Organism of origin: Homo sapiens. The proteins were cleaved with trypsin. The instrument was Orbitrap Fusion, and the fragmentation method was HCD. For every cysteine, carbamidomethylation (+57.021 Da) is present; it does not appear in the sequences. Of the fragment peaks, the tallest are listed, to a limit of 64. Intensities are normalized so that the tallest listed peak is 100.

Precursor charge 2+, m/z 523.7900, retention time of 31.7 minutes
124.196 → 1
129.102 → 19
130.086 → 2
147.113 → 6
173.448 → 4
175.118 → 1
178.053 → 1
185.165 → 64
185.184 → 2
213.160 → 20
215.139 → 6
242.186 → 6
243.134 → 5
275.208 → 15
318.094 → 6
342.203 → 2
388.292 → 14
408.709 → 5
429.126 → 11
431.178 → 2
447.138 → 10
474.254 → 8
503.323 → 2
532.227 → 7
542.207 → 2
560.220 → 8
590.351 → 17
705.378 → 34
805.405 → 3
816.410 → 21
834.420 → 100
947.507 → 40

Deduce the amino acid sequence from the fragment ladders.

The neutral mass is 1045.565 Da for the 2+ precursor at m/z 523.7900.

y series, reading in from the C-terminus, initial value water plus a proton (19.018):
y1 147.113: +128.095 = K
y2 275.208: +128.095 = K
y3 388.292: +113.084 = L/I
y4 503.323: +115.031 = D
y5 590.351: +87.028 = S
y6 705.378: +115.027 = D
y7 834.420: +129.042 = E
y8 947.507: +113.087 = L/I
Difference between MH+ and the last y ion: 99.07 = V

In the b series, reading runs from the N-terminus and begins at a proton (1.007):
b2 213.160: +212.153 = a gap that could be L/I + V
b3 342.203: +129.043 = E

Match = VLEDSDLKK, mass (calc.) = 1045.566 Da. Telling L from I takes more than these masses.

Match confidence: confident
What each peak is:
y(1)-H2O	129.102
y(1)-NH3	130.086
y(1)	147.113
a(2)	185.165
b(2)	213.160
int. LE-CO	215.139
int. LK	242.186
int. LE	243.134
y(2)	275.208
int. DSD	318.094
b(3)	342.203
y(3)	388.292
y(7)-H2O 2+	408.709
int. DSDL	431.178
int. EDSD	447.138
y(8) 2+	474.254
y(4)	503.323
y(5)	590.351
y(6)	705.378
y(7)-H2O	816.410
y(7)	834.420
y(8)	947.507